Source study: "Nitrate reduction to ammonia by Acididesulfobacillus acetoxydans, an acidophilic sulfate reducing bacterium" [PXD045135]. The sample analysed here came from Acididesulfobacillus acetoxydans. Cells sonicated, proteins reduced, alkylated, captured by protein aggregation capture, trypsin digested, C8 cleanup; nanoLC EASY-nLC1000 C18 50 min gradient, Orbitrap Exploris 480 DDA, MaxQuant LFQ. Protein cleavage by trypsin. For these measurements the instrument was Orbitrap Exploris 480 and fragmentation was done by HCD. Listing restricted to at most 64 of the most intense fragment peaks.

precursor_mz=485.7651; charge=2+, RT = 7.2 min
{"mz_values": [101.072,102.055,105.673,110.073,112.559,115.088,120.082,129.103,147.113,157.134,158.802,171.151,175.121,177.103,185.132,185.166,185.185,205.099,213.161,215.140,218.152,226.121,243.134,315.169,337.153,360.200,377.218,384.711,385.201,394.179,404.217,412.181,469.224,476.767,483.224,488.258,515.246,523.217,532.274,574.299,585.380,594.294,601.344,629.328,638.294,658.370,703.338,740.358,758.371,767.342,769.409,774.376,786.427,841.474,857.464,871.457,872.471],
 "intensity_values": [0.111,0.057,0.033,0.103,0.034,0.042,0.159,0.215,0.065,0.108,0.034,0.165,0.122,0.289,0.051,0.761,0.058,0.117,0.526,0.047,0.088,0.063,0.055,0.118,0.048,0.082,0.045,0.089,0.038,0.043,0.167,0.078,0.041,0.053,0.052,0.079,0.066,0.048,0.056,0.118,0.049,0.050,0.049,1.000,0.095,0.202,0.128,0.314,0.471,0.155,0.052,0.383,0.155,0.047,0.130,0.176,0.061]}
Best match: VLEPQGEAK
Confidence: near certain, 99%
Other possibilities: n/a
Chemical formula: C42H71N11O15
Monoisotopic mass: 969.5131 Da
Explained intensity: 55%
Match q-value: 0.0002
Organism: Acididesulfobacillus acetoxydans
Peaks accounted for: {"101.072": "imm Q", "102.055": "imm E", "129.103": "y1-H2O+", "147.113": "y1+", "185.166": "a2+", "213.161": "b2+", "215.140": "LE-CO internal", "218.152": "y2+", "226.121": "PQ internal", "243.134": "LE internal", "315.169": "y6++", "404.217": "y4+", "483.224": "PQGEA internal", "515.246": "y5-NH3+", "532.274": "y5+", "629.328": "y6+", "740.358": "y7-H2O+", "758.371": "y7+", "871.457": "y8+"}